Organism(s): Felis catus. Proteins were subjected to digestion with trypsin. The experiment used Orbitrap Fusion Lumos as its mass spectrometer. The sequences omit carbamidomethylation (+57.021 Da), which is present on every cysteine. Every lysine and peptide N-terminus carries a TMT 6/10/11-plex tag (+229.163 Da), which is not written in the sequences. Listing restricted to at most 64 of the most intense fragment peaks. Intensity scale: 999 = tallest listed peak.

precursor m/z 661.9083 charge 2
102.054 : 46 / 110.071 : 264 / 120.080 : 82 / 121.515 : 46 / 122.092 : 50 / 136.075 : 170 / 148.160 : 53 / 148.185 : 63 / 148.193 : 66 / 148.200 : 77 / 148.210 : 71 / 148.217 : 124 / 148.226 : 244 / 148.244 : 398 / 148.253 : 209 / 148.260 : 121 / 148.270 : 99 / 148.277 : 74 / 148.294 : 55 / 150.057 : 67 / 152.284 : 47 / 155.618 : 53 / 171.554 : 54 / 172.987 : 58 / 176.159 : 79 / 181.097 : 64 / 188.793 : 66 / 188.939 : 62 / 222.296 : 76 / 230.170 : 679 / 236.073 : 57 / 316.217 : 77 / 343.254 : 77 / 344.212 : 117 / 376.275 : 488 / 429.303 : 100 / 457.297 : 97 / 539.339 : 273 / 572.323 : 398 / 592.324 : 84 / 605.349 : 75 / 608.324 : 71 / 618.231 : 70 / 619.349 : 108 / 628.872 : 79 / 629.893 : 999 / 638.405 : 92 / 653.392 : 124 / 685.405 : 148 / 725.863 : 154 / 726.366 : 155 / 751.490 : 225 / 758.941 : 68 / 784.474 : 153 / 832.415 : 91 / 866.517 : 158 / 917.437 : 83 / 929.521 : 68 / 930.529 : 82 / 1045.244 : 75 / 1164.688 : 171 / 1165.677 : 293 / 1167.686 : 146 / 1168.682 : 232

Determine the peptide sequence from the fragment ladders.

The neutral mass of the precursor (m/z 661.9083, 2+) is 1321.802 Da.

y ladder, read from the C-terminal end, beginning with water plus a proton (19.018):
y1 376.275: +357.257 = K(+229.16)
y2 539.339: +163.064 = Y
y3 638.405: +99.066 = V
y4 751.490: +113.085 = L/I
y5 866.517: +115.027 = D
Whole peptide (MH+) minus the last y ion: 456.29 = a gap (could be A + R, or L/I + N, or Q + V, after taking off the terminal +229.16, in either order)

b ions read from the N-terminal end; the starting point is a proton (1.007):
b1 344.212: +343.205 = N with the terminal +229.16
b2 457.297: +113.085 = L/I
b3 572.323: +115.026 = D
b4 685.405: +113.082 = L/I
b5 784.474: +99.069 = V
Delta mass, final b ion to full peptide (MH+ minus water): 520.32 = a gap (could be K(+229.16) + Y, in either order)

Match: NIDLVYK, calculated mass 1321.801 Da. Note that the steps do not separate L from I.

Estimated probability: 99%
Fragment ions:
376.275,y1
539.339,y2
638.405,y3
751.490,y4
866.517,y5
344.212,b1
457.297,b2
572.323,b3
685.405,b4
784.474,b5
929.521,b6-H2O
316.217,a1
429.303,a2
653.392,precursor-NH3^2
136.075,Imm-Y
230.170,tag ion